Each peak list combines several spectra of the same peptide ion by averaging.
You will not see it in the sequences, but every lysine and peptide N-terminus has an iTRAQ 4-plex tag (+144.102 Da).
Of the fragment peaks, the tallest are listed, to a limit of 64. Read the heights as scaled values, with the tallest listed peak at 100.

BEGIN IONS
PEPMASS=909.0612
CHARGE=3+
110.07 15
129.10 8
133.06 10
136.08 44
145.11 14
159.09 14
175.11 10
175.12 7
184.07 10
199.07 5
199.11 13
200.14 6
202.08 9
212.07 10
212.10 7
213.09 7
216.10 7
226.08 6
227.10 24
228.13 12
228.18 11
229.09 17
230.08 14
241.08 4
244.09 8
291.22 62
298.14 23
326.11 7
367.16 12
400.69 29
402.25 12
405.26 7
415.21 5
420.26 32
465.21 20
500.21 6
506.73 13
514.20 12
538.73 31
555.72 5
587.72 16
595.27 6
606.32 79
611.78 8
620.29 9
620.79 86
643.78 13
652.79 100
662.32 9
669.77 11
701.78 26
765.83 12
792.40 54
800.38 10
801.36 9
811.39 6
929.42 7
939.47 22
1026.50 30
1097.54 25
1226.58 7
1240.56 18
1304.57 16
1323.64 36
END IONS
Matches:
1. S[Phospho]NSRNDEM[Oxidation]LDPEASFWGEEK	likely
2. SNS[Phospho]RNDEM[Oxidation]LDPEASFWGEEK	long shot
The site of the modification is ambiguous.
Peak annotations for the first candidate: 145.11 = tag ion, 159.09 = W immonium, 184.07 = internal NS-H2O, 199.11 = internal PE-CO, 202.08 = internal NS, 213.09 = internal DP, 227.10 = internal PE, 230.08 = internal ND, 291.22 = y1, 298.14 = internal PEA, 400.69 = b6-H3PO4 2+, 402.25 = y2-H2O, 415.21 = b3-H3PO4, 420.26 = y2, 465.21 = b7-H3PO4 2+, 514.20 = b7 2+, 538.73 = b8-H3PO4 2+, 587.72 = b8 2+, 595.27 = b9-H3PO4 2+, 606.32 = y4, 652.79 = b10-H3PO4 2+, 662.32 = y10 2+, 701.78 = b10 2+, 765.83 = b12-H3PO4 2+, 792.40 = y5, 800.38 = b6-H3PO4, 801.36 = b13-H3PO4 2+, 929.42 = b7-H3PO4, 939.47 = y6, 1026.50 = y7, 1097.54 = y8, 1226.58 = y9, 1304.57 = b10-H3PO4, 1323.64 = y10

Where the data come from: Sample from Plasmodium falciparum. Fragmentation was done with HCD.